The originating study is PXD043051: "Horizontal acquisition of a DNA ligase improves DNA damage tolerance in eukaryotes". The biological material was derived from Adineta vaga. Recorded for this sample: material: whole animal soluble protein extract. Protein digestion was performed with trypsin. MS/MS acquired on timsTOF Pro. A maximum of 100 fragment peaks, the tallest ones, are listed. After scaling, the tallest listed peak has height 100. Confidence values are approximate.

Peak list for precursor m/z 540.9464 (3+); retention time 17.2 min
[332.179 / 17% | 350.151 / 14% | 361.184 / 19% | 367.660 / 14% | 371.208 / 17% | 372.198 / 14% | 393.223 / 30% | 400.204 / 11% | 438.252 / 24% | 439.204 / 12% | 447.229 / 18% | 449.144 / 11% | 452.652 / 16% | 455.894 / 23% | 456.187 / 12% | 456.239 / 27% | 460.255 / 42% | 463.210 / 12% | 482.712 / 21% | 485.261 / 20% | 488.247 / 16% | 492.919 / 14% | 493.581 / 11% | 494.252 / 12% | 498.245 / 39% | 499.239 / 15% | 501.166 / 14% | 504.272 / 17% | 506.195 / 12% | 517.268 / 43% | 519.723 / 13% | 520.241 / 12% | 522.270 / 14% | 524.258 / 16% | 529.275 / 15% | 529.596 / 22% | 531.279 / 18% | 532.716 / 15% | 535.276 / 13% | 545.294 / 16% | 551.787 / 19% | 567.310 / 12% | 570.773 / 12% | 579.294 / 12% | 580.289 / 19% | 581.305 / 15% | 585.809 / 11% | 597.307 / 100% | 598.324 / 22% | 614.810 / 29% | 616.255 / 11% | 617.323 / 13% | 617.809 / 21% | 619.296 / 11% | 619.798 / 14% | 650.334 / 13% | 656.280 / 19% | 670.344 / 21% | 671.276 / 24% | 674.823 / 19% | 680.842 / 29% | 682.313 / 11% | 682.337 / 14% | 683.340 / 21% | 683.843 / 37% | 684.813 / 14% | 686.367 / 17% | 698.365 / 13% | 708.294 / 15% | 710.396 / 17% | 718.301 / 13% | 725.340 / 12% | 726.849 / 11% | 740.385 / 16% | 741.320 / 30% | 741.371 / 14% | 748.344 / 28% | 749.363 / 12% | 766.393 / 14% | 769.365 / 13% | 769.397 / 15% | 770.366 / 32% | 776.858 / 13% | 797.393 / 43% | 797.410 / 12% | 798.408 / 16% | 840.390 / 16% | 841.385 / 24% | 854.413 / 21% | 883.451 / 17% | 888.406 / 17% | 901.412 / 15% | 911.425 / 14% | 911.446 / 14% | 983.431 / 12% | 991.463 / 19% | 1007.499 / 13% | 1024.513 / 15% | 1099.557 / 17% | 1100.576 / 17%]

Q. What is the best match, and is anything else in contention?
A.
1) AALHEFQNLHAQNK - firm, 99%

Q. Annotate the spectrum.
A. 597.31 y5+ | 517.27 y13+++ | 797.39 b7+ | 460.26 y4+ | 393.22 b4+ | 680.84 b12++ | 614.81 y10++ | 455.89 y11+++ | 683.34 y11++ | 580.29 y5-NH3+ | 674.82 y11-NH3++ | 1099.56 y9+ | 710.40 y6+ | 581.31 b10++ | 769.40 a7+ | 1024.51 b9+ | 911.45 b8+ | 522.27 b5+ | 766.39 y13-H2O++ | 535.28 precursor-NH3+++ | 1007.50 b9-NH3+